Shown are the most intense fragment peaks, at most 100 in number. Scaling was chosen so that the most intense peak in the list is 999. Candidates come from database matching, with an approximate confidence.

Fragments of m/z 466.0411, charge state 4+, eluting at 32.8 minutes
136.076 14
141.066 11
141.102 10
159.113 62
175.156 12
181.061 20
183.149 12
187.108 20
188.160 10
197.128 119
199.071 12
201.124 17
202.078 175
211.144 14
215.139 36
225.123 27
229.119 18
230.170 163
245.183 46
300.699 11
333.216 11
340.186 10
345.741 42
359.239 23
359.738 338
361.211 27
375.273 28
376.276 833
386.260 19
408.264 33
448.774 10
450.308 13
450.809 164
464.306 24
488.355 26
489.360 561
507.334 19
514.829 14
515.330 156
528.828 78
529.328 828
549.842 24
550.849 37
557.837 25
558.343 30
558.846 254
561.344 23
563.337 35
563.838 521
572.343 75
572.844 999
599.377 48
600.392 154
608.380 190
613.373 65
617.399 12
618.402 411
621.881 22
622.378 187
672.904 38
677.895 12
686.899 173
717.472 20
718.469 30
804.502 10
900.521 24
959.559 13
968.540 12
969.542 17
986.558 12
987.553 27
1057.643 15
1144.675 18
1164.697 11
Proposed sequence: [TMT6plex]-MK[TMT6plex]PLESVELK[TMT6plex], 0.99
Mass error: -0.5 ppm
Bonds covered: 8 of 9
Observed mass: 1860.135 Da
Stretches of unproven order: L4-E5
Peak assignments: 159.113 = internal SV-CO | 183.149 = internal PL-CO | 187.108 = internal SV | 201.124 = internal VE-CO | 211.144 = internal PL | 229.119 = internal VE | 230.170 = intact tag | 245.183 = y(2)(2+) | 300.699 = y(3)-H2O(2+) | 333.216 = a(1) | 340.186 = internal PLE | 359.239 = y(4)(2+) | 359.738 = b(2)(2+) | 361.211 = b(1) | 376.276 = y(1) | 408.264 = b(3)(2+) | 489.360 = y(2) | 529.328 = b(5)(2+) | 563.337 = y(8)-H2O(2+) | 563.838 = b(6)-H2O(2+) | 572.343 = y(8)(2+) | 572.844 = b(6)(2+) | 600.392 = y(3)-H2O | 613.373 = b(7)-H2O(2+) | 618.402 = y(3) | 622.378 = b(7)(2+) | 677.895 = b(8)-H2O(2+) | 686.899 = b(8)(2+) | 717.472 = y(4) | 718.469 = b(2) | 804.502 = y(5) | 1057.643 = b(5) | 1144.675 = b(6)

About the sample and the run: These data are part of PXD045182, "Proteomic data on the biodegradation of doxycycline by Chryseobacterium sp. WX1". The sample is from Chryseobacterium sp. P567. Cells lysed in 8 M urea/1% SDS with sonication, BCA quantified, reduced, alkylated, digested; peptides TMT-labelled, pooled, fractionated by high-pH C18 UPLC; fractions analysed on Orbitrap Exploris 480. Digestion enzyme: trypsin. Spectra from Orbitrap Exploris 480, fragmentation method HCD.